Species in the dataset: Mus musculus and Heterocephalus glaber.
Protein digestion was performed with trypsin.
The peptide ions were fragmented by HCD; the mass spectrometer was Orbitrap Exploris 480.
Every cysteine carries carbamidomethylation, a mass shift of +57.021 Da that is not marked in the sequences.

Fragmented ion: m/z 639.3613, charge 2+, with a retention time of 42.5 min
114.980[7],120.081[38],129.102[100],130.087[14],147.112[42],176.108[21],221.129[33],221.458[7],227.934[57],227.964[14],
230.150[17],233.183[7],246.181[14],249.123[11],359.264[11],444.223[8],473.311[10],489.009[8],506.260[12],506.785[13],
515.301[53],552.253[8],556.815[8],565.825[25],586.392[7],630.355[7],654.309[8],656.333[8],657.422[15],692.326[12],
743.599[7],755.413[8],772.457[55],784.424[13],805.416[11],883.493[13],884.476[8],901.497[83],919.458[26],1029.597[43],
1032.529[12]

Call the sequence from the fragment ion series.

Precursor neutral mass is 1276.708 Da (m/z 639.3613, charge state 2+).

Take water plus a proton (19.018) as the start and read the y series from the C-terminus:
y1 147.112: +128.094 = K
y2 246.181: +99.069 = V
y3 359.264: +113.083 = L/I
y4 473.311: +114.047 = N
y5 586.392: +113.081 = L/I
y6 657.422: +71.030 = A
y7 772.457: +115.035 = D
y8 901.497: +129.040 = E
y9 1029.597: +128.100 = K
What remains between the final y ion and the whole peptide (MH+)? 248.12 = maybe F + T; order not shown

Start at 1.007 (a proton) and follow the b series from the N-terminus:
b2 249.123: +248.116 = maybe F + T; order not shown
b4 506.260: +257.137 = maybe E + K, or R + T; order not shown
b? 692.326: +186.066 = maybe W, or A + D, or E + G; order not shown
b? 805.416: +113.090 = L/I
b? 919.458: +114.042 = N
b? 1032.529: +113.071 = L/I
Remainder from the last b ion to MH+ minus water: 227.18 = maybe K + V; order not shown

These singly charged ions give only part of the sequence: [248.116 Da]KEDALNLVK. Each L may be isoleucine.

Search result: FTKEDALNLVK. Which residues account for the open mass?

248.116 = FT (calculated 248.116)
Peptide mass: 1276.703 Da (calculated).

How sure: 99%
Fragment annotation: 120.081 (Imm-F) | 129.102 (y1-H2O) | 130.087 (y1-NH3) | 147.112 (y1) | 221.129 (a2) | 230.150 (int TK) | 246.181 (y2) | 249.123 (b2) | 359.264 (y3) | 473.311 (y4) | 506.260 (b4) | 506.785 (y9-NH3(2+)) | 515.301 (y9(2+)) | 556.815 (y10-H2O(2+)) | 565.825 (y10(2+)) | 586.392 (y5) | 630.355 (precursor-H2O(2+)) | 657.422 (y6) | 692.326 (b6) | 772.457 (y7) | 805.416 (b7) | 883.493 (y8-H2O) | 884.476 (y8-NH3) | 901.497 (y8) | 919.458 (b8) | 1029.597 (y9) | 1032.529 (b9)